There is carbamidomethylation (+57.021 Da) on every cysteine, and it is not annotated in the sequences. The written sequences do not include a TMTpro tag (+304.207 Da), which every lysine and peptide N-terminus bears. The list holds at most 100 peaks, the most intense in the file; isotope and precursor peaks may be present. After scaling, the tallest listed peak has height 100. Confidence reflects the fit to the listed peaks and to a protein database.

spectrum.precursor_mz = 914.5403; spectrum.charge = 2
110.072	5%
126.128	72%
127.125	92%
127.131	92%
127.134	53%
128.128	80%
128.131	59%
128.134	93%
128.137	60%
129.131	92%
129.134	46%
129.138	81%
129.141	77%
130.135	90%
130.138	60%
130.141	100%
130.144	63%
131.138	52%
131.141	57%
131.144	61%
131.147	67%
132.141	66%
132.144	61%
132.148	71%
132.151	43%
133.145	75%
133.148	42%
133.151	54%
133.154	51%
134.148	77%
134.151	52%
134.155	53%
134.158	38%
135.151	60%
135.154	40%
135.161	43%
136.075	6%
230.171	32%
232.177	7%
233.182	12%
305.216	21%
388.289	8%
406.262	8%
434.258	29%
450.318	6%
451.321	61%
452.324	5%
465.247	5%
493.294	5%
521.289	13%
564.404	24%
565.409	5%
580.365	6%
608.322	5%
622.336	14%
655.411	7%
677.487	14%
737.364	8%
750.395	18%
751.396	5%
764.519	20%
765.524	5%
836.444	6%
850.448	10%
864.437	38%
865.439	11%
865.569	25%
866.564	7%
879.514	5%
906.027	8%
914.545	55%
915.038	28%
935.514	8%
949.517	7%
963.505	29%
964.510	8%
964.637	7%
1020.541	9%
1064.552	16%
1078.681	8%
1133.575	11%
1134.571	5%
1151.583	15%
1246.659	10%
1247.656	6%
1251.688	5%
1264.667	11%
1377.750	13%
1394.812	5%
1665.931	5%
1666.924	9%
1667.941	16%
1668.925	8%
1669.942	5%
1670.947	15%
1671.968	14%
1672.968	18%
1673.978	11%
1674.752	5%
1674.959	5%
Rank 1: ESTQNVTSLLK
Probability: 99%
Modifications: only the fixed ones
Chemical formula: C67[13C]14H140N16[15N]4O26
Monoisotopic mass: 1827.0599 Da
Bond coverage: 10 of 10
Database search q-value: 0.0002
Protein: Sorting nexin-29 (SNX29, Q8TEQ0)
Protein positions: 198-208
Protein's organism: Homo sapiens
Precursor neutral mass: 1827.066 Da
Residues whose order the peaks leave open: none
Peak labels: 126.128 (tag reporter), 127.125 (tag reporter), 127.131 (tag reporter), 127.134 (tag reporter), 128.128 (tag reporter), 128.131 (tag reporter), 128.134 (tag reporter), 128.137 (tag reporter), 129.131 (tag reporter), 129.134 (tag reporter), 129.138 (tag reporter), 129.141 (tag reporter), 130.135 (tag reporter), 130.138 (tag reporter), 130.141 (tag reporter), 130.144 (tag reporter), 131.138 (tag reporter), 131.141 (tag reporter), 131.144 (tag reporter), 131.147 (tag reporter), 132.141 (tag reporter), 132.144 (tag reporter), 132.148 (tag reporter), 132.151 (tag reporter), 133.145 (tag reporter), 133.148 (tag reporter), 133.151 (tag reporter), 133.154 (tag reporter), 134.148 (tag reporter), 134.151 (tag reporter), 134.155 (tag reporter), 134.158 (tag reporter), 135.151 (tag reporter), 135.154 (tag reporter), 135.161 (tag reporter), 305.216 (cleaved tag), 406.262 (a(1)+), 434.258 (b(1)+), 451.321 (y(1)+), 452.324 (y(1)+ 13C), 493.294 (a(2)+), 521.289 (b(2)+), 564.404 (y(2)+), 565.409 (y(2)+ 13C), 622.336 (b(3)+), 677.487 (y(3)+), 750.395 (b(4)+), 751.396 (b(4)+ 13C), 764.519 (y(4)+), 765.524 (y(4)+ 13C), 836.444 (a(5)+), 864.437 (b(5)+), 865.439 (b(5)+ 13C), 865.569 (y(5)+), 866.564 (y(5)+ 13C), 906.027 (precursor-NH3++), 935.514 (a(6)+), 963.505 (b(6)+), 964.510 (b(6)+ 13C), 964.637 (y(6)+), 1064.552 (b(7)+), 1078.681 (y(7)+), 1133.575 (b(8)-H2O+), 1134.571 (b(8)-H2O+ 13C), 1151.583 (b(8)+), 1246.659 (b(9)-H2O+), 1247.656 (b(9)-H2O+ 13C), 1264.667 (b(9)+), 1377.750 (b(10)+), 1394.812 (y(10)+)

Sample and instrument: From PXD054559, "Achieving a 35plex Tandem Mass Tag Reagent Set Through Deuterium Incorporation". This one is from Homo sapiens. Proteins were proteolysed with trypsin. Which fragmentation method? HCD.